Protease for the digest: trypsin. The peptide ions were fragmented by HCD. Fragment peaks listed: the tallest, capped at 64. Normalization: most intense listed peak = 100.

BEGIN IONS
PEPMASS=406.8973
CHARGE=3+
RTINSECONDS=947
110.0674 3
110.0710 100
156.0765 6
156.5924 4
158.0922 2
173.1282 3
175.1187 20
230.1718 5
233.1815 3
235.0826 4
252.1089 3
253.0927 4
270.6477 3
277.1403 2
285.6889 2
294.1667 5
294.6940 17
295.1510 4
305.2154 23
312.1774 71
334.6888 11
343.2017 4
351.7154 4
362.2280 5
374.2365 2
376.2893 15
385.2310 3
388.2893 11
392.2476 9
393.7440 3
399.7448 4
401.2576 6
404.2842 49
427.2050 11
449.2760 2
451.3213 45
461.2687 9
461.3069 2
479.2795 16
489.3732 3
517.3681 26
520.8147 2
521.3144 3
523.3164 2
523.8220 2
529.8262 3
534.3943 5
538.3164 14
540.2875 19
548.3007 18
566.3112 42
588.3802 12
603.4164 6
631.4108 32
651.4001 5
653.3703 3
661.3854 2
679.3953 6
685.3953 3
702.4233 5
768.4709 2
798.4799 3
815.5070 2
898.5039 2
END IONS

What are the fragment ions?
175.1187  y1 +R
312.1774  y2 +H
156.5924  y2++
427.2050  y3 +D
540.2875  y4 +L
270.6477  y4++
653.3703  y5 +I
392.2476  b1 +(+304.21)-S
479.2795  b2 +S
566.3112  b3 +S
679.3953  b4 +I
158.0922  y1-NH3
294.1667  y2-H2O
295.1510  y2-NH3
461.2687  b2-H2O
548.3007  b3-H2O
661.3854  b4-H2O
538.3164  a3
651.4001  a4
253.0927  internal-DH
110.0710  immonium H
305.2154  intact tag

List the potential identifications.
(+304.21)-SSSILDHR
How sure: high